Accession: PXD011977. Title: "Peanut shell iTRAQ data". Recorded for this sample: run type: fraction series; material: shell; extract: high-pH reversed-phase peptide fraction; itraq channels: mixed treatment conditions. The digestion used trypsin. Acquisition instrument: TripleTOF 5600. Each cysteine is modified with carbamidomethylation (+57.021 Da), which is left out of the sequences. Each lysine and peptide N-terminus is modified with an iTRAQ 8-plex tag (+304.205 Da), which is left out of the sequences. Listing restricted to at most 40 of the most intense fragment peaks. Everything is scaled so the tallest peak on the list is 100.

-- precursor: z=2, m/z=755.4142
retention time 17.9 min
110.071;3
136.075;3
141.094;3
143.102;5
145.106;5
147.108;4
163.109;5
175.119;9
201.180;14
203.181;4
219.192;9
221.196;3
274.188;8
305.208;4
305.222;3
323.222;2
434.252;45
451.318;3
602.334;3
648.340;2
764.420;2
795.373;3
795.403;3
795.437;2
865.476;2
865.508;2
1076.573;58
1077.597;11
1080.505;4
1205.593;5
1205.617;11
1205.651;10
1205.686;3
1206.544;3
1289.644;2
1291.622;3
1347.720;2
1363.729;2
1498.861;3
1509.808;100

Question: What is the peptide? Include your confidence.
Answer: EPAIFTGSEVR
Certainty: very strong, 99%
Not ruled out: none

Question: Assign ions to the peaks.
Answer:
1076.573  y_10
434.252  b_1
175.119  y_1
274.188  y_2
602.334  b_3
795.403  y_7
648.340  y_6

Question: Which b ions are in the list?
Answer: b1 and b3.